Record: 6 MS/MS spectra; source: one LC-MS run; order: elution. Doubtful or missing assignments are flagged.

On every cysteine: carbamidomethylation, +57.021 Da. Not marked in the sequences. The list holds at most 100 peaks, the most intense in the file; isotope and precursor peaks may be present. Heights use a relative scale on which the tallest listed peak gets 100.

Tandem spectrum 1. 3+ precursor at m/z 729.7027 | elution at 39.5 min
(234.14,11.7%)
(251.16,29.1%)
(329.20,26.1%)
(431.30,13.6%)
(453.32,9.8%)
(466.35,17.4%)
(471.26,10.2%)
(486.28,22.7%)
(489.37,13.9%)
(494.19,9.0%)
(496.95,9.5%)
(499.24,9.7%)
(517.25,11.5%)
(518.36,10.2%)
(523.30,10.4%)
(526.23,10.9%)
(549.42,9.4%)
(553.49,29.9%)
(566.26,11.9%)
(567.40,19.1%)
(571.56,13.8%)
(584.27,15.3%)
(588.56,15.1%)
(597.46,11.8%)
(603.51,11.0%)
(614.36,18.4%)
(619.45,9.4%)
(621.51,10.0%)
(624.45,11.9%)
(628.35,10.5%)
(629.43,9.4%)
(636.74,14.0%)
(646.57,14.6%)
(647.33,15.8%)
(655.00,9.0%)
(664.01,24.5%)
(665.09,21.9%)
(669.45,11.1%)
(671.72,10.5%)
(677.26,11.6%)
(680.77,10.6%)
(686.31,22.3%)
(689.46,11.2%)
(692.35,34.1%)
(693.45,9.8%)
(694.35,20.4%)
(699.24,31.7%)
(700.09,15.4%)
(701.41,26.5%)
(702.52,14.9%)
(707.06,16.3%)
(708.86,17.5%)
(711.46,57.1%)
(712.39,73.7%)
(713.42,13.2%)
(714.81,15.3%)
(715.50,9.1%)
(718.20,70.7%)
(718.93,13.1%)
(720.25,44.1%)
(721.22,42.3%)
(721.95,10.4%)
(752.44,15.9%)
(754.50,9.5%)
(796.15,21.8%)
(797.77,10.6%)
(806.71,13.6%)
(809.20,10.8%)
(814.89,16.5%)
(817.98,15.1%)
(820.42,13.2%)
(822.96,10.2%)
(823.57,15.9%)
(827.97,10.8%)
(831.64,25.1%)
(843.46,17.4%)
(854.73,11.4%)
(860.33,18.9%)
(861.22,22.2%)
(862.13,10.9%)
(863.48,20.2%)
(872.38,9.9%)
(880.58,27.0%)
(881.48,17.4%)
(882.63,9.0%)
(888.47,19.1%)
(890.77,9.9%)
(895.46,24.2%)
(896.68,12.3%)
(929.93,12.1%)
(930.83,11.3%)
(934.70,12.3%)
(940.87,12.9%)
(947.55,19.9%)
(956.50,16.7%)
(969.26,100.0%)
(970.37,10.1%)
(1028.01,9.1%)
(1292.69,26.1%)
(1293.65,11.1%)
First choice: LHGSMANALPMALGAQASHPGR (prob. 99%)
Ion assignments:
b_2	251.16
y_3	329.20
y_4	466.35
b_10(2+)	496.95
b_5	526.23
y_6	624.45
y_21(3+)	692.35
b_7	711.46
b_15(2+)	718.20
y_7	752.44
y_16(2+)	796.15
b_17(2+)	817.98
y_17(2+)	831.64
y_9-NH3	863.48
y_9	880.58
y_9 iso1	881.48
b_9	895.46
b_19(2+)	929.93
y_20(2+)	969.26
y_13	1292.69
y_13 iso1	1293.65

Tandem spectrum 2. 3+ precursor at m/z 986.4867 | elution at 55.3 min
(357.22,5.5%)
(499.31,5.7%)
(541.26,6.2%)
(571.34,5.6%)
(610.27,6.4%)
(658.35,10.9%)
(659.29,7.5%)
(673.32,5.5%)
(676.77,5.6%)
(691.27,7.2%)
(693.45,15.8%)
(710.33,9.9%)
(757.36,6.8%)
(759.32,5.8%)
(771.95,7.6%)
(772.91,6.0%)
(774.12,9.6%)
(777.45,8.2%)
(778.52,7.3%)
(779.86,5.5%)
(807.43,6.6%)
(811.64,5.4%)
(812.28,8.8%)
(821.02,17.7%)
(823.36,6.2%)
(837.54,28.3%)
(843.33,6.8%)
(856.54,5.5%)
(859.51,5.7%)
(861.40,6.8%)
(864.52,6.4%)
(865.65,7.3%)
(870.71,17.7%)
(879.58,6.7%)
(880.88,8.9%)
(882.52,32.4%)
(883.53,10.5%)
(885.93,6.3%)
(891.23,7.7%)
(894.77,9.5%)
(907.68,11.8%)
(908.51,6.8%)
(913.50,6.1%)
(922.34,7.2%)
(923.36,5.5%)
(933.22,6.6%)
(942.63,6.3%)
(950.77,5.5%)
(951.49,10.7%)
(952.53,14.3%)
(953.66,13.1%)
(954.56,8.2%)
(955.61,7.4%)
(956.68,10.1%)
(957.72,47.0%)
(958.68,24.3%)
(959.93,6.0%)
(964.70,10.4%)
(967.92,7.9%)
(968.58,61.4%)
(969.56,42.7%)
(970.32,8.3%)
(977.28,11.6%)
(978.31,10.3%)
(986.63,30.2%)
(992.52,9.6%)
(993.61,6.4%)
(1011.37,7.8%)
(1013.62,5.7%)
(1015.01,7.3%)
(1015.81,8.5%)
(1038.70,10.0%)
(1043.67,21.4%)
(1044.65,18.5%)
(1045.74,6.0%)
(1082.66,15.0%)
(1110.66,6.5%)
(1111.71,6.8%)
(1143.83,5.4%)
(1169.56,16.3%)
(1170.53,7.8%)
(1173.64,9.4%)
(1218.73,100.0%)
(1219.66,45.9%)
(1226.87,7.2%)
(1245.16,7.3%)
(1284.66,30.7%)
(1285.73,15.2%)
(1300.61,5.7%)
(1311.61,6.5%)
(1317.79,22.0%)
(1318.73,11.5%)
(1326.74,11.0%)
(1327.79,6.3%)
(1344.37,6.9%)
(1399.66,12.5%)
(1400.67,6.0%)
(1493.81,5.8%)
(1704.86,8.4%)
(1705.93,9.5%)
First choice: DRYFQGDVTSN[Deamidated]DKIVPEGIEGQVAYR (prob. 90%)
Ion assignments:
y_6	693.45
b_5	710.33
b_14(2+)	821.02
y_15(2+)	837.54
b_7-H2O	864.52
b_15(2+)	870.71
b_7	882.52
b_7 iso1	883.53
y_9	992.52
y_9 iso1	993.61
y_19(2+)	1038.70
b_9	1082.66
b_10	1169.56
b_10 iso1	1170.53
y_11	1218.73
y_11 iso1	1219.66
b_11	1284.66
b_11 iso1	1285.73
y_12	1317.79
y_12 iso1	1318.73
b_12	1399.66
b_12 iso1	1400.67

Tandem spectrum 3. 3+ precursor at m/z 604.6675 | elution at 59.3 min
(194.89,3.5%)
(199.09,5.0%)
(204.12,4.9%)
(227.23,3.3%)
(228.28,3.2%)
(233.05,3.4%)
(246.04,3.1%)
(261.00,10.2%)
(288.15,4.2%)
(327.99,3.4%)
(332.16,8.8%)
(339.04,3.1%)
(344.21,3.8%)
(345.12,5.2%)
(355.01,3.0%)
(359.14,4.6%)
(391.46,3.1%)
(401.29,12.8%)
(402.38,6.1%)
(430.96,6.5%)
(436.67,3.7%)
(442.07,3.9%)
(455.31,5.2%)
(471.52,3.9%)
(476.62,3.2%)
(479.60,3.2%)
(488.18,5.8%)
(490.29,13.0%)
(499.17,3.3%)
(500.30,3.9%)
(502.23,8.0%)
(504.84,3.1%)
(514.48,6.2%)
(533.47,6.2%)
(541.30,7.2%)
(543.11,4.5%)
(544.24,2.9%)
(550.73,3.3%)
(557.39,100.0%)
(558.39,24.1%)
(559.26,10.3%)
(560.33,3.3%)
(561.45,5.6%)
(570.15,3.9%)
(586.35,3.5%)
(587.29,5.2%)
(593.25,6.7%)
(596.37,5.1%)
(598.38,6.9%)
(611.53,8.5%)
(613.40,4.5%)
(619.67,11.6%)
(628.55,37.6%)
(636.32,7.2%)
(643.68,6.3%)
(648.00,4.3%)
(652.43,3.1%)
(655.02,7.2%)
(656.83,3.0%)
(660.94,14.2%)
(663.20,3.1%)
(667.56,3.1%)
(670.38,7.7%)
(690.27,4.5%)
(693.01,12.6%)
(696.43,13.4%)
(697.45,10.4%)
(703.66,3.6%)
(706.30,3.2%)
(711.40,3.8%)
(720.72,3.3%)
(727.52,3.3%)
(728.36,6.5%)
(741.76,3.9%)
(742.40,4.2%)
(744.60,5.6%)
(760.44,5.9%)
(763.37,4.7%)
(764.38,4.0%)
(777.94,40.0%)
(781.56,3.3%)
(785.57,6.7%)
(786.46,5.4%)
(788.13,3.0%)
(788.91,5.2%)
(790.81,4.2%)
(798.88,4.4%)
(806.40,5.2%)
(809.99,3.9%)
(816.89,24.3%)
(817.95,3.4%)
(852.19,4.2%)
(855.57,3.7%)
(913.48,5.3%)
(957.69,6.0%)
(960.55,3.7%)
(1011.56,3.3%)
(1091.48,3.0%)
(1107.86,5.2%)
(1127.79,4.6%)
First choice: KILDEGQAGDN[Deamidated]IGVLLR (prob. 70%); else KILDEGQ[Deamidated]AGDNIGVLLR (prob. 15%); else something unlisted (prob. 15%)
Localization is not certain.
Ion assignments for the leading candidate:
y_2	288.15
y_3	401.29
y_4	500.30
y_5	557.39
y_5 iso1	558.39
b_12-H2O(2+) or b_12-NH3(2+)	619.67
b_12(2+)	628.55
y_6	670.38
y_7	785.57
b_8	855.57
y_9	957.69

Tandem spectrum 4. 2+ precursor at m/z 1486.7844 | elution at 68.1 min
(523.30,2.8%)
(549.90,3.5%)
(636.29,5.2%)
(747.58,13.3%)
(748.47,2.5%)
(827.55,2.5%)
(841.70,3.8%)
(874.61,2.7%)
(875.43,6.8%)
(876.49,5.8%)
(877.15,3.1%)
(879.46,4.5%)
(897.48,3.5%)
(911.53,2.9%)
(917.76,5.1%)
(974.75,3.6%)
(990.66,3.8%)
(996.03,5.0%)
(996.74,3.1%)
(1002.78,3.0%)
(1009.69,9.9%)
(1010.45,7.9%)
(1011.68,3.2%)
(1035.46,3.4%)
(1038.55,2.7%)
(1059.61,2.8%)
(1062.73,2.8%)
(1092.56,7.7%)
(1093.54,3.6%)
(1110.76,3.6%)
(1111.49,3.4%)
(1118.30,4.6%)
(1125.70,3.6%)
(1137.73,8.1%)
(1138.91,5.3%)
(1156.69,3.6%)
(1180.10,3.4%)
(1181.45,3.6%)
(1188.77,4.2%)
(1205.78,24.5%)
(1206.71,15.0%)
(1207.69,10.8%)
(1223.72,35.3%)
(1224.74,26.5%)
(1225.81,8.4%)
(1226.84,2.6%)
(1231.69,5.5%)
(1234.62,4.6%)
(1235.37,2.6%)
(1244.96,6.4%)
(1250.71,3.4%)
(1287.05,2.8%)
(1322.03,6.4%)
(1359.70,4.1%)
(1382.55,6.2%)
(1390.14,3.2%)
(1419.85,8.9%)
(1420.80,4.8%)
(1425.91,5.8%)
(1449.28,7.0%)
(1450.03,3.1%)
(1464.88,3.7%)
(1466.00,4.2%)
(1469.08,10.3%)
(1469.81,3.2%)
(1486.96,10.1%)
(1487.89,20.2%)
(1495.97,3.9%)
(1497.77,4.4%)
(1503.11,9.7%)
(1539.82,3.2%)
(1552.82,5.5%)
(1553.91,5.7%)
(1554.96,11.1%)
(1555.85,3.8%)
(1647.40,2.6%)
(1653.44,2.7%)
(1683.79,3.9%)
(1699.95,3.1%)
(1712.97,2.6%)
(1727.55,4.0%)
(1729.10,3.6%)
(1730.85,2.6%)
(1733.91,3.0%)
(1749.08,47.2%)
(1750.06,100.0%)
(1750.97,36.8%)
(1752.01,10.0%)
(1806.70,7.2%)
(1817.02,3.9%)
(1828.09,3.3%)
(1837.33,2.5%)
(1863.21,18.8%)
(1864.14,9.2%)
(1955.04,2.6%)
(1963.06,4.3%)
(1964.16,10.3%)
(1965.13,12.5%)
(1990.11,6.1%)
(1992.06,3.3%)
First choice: GSASATHGNLLTLPVGGGLMYVQPIYAQR at M+1 (prob. 90%)
Ion assignments:
y_6	747.58
y_6 iso1	748.47
b_10-NH3	879.46
y_8	974.75
b_11	1009.69
b_12	1110.76
y_9	1137.73
y_9 iso1	1138.91
b_13-H2O	1205.78
b_13	1223.72
b_13 iso1	1224.74
y_10-H2O	1250.71
b_15	1419.85
y_13	1495.97
y_14	1552.82
y_14 iso1	1553.91
y_16	1749.08
b_20-H2O	1817.02

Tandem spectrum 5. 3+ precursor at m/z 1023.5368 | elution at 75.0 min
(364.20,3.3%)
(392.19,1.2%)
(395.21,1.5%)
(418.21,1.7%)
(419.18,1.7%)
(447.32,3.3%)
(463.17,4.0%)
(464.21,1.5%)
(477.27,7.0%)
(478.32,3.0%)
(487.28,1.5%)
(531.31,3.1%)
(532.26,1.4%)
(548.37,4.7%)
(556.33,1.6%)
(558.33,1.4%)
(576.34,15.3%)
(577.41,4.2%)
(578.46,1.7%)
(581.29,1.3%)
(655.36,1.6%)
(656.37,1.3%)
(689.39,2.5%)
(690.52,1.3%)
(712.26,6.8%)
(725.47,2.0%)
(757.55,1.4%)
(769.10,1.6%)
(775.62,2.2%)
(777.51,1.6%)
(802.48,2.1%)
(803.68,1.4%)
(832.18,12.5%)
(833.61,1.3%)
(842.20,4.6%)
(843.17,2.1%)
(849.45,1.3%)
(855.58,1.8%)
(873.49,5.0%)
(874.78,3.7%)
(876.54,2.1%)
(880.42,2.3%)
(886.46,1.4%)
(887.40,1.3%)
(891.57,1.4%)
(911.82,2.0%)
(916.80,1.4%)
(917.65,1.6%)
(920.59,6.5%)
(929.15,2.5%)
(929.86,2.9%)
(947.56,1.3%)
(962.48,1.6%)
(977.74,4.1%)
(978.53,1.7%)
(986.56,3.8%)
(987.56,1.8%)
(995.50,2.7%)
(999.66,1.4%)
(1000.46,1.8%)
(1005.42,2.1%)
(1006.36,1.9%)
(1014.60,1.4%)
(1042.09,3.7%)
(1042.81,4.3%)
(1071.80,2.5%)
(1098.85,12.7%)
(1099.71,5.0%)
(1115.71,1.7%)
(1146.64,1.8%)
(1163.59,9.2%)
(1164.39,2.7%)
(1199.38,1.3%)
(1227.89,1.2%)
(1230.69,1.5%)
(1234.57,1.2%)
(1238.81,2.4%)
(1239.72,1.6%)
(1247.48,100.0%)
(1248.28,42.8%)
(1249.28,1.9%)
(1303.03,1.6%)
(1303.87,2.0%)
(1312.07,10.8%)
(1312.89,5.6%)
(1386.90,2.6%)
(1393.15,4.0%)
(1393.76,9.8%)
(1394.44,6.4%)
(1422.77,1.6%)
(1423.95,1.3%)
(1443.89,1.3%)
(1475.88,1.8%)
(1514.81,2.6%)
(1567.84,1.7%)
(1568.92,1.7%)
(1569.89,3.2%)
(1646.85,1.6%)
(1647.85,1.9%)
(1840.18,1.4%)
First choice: ALVYEPAELEDGVFIGPAVVLTNDHFPR (prob. 99%)
Ion assignments:
b_4	447.32
a_5	548.37
b_5	576.34
b_5 iso1	577.41
y_23(3+)	832.18
y_15(2+)	842.20
b_8	873.49
b_9	986.56
b_9 iso1	987.56
y_19(2+)	1042.09
y_20(2+) or y_9	1098.85
y_21(2+)	1163.59
y_23(2+)	1247.48
y_24(2+)	1312.07
b_13	1386.90
y_25(2+)	1393.15

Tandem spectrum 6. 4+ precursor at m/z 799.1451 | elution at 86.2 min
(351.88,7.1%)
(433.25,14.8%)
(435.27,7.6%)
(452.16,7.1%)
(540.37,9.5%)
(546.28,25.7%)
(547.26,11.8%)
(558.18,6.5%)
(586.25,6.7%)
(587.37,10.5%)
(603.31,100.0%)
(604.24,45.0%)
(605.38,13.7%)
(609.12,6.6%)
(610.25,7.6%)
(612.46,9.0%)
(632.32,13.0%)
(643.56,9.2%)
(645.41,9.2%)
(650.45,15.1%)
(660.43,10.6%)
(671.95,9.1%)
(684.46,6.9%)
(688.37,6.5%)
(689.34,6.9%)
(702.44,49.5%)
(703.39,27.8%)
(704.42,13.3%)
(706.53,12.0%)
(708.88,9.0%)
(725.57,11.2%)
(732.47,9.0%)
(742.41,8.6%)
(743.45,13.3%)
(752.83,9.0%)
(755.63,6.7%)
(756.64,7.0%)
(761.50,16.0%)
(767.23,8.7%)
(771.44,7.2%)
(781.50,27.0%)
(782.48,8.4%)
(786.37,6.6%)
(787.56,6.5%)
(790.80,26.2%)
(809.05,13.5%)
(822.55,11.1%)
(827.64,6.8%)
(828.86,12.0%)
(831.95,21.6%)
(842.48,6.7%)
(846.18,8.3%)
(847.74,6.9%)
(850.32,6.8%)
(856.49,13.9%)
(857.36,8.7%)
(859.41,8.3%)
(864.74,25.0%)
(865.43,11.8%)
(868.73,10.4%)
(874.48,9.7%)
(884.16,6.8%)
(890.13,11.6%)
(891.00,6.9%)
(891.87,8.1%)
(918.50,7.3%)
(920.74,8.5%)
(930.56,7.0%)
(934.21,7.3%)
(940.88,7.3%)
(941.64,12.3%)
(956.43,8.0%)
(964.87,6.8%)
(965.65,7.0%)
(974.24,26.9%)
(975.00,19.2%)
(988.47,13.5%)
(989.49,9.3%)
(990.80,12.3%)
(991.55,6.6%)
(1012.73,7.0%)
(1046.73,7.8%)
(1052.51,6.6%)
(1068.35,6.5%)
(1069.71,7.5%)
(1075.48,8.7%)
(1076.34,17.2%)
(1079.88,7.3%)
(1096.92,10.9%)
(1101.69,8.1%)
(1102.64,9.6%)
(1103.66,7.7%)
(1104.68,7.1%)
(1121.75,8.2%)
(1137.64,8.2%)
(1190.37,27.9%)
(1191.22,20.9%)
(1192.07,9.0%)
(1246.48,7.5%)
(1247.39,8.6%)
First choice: AEGASN[Deamidated]GKIDLEVGDKFTITTDDIVGNQER (prob. 45%); else something unlisted (prob. 55%)
Ion assignments:
y_4	546.28
y_4 iso1	547.26
y_5-NH3	586.25
y_5	603.31
y_5 iso1	604.24
b_13(2+)	643.56
b_14(2+)	671.95
y_6	702.44
y_6 iso1	703.39
y_8	930.56
b_19(2+)	974.24
b_23(2+)	1190.37

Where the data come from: organism=Cutibacterium granulosum DSM 20700. Protein digestion was performed with trypsin. Acquisition: CID on Orbitrap Fusion Lumos. Low-resolution MS/MS; allow 0.5 m/z on fragment masses.